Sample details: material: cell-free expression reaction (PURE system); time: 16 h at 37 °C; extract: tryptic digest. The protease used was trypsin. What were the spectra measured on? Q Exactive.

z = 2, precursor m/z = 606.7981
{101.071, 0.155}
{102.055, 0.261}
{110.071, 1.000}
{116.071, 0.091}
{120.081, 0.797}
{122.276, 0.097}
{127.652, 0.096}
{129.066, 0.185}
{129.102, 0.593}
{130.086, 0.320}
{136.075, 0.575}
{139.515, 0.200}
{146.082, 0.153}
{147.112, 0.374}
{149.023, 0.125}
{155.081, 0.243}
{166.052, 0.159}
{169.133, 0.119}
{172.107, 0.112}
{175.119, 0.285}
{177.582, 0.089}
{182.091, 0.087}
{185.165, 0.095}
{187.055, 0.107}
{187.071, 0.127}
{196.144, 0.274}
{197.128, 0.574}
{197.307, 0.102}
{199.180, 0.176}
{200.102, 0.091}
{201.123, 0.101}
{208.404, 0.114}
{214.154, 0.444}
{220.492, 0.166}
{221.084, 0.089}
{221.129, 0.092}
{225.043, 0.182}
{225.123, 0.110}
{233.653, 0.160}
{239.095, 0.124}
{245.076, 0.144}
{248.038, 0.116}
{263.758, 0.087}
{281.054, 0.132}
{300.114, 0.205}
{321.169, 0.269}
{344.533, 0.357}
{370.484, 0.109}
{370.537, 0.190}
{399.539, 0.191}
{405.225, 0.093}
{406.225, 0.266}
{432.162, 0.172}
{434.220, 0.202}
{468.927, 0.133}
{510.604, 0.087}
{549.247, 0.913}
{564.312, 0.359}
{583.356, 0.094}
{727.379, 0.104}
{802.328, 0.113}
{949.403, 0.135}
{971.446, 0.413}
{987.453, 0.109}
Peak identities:
101.071  a1
102.055  Imm-E
120.081  Imm-F
129.102  y1-18
130.086  y1-17
136.075  Imm-Y
147.112  y1
214.154  a2
225.123  b2-17
564.312  y5
727.379  y6
802.328  b7-18
949.403  b8-18
971.446  y8
Match: QIDEYGNFVK
How sure: fairly high, 90%
Alternatives: none
Mods: none | Theoretical neutral mass: 1211.5823 Da | Share of listed intensity explained: 33% | Bond coverage: 4 of 9 | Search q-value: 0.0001 | Measured neutral mass: 1211.582 Da | Residues the ladder does not order: Q1-I2, D3-E4, G6-V9